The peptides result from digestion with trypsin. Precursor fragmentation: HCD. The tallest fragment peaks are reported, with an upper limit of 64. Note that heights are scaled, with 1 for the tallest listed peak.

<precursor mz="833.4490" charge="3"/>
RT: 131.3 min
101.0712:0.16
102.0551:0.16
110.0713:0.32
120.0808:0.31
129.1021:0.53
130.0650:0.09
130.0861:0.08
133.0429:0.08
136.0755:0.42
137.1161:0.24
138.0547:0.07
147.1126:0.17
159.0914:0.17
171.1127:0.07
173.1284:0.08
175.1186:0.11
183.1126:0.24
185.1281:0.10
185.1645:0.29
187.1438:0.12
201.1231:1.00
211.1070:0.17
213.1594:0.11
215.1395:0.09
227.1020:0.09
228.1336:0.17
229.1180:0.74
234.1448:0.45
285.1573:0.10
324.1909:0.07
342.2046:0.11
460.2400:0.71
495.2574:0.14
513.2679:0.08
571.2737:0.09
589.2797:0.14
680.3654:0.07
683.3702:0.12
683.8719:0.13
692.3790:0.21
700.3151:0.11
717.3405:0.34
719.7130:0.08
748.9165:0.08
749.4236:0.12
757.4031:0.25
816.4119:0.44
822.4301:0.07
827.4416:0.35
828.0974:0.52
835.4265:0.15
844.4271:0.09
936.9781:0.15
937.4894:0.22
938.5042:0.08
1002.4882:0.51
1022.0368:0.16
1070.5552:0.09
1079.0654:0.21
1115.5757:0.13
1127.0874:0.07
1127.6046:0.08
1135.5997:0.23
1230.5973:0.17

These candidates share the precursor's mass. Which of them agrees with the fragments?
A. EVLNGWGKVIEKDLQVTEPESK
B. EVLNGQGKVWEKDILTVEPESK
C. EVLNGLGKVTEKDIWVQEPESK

Option C.

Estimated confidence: 99%
Matched peaks: 201.1231 -> a2; 229.1180 -> b2; 460.2400 -> y4; 129.1021 -> y1-H2O; 1002.4882 -> y8; 234.1448 -> y2; 816.4119 -> y7; 827.4416 -> p-H2O³⁺; 717.3405 -> y6; 185.1645 -> internal VL-CO; 757.4031 -> y20³⁺; 1135.5997 -> y20²⁺; 692.3790 -> b13²⁺; 1079.0654 -> y19²⁺; 147.1126 -> y1; 159.0914 -> immonium W; 228.1336 -> internal LN; 1230.5973 -> y10; 211.1070 -> b2-H2O; 1022.0368 -> y18²⁺; 102.0551 -> a1; 101.0712 -> immonium Q; 835.4265 -> y14-H2O²⁺; 936.9781 -> y16²⁺; 589.2797 -> y5; 495.2574 -> b5-H2O; 1115.5757 -> y9; 683.8719 -> b13-NH3²⁺; 683.3702 -> b7; 749.4236 -> b14²⁺+i; 342.2046 -> b3; 213.1594 -> internal VL; 700.3151 -> y6-NH3; 285.1573 -> internal LNG; 1070.5552 -> y19-NH3²⁺; 571.2737 -> y5-H2O; 227.1020 -> internal EP; 844.4271 -> y14²⁺; 130.0861 -> y1-NH3; 748.9165 -> b14²⁺; 513.2679 -> b5; 719.7130 -> y19³⁺; 171.1127 -> internal GL; 324.1909 -> b3-H2O; 1127.0874 -> y20-NH3²⁺